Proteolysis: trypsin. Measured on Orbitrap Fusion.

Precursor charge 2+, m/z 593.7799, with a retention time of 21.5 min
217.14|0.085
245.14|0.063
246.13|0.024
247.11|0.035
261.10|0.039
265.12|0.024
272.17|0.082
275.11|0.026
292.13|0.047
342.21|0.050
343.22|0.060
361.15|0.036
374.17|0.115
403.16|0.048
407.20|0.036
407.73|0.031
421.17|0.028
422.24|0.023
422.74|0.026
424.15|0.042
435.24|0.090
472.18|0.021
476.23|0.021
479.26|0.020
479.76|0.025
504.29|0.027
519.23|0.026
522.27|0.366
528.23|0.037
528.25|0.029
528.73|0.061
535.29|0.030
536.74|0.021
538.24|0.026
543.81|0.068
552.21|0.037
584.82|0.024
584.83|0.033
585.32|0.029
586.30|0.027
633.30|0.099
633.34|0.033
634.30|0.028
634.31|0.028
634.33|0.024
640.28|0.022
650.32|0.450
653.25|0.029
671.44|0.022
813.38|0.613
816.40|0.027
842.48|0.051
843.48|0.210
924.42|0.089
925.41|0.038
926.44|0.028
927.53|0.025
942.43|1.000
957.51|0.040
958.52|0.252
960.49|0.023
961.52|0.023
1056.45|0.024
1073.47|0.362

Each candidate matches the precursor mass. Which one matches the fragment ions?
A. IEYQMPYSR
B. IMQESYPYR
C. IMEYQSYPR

The peptide is IMEYQSYPR (C). Match counts for b and y ions: 3 for A, 4 for B and 10 for C.

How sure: 99%
Matched peaks: 217.14 = a2; 245.14 = b2; 272.17 = y2; 292.13 = YQ internal; 374.17 = b3; 407.20 = y6^2; 421.17 = EYQ internal; 424.15 = MEY internal; 435.24 = y3; 519.23 = b4-H2O; 522.27 = y4; 528.23 = y8-H2O^2; 528.73 = y8-NH3^2; 633.30 = y5-NH3; 650.32 = y5; 813.38 = y6; 924.42 = y7-H2O; 925.41 = y7-NH3; 942.43 = y7; 1056.45 = y8-NH3; 1073.47 = y8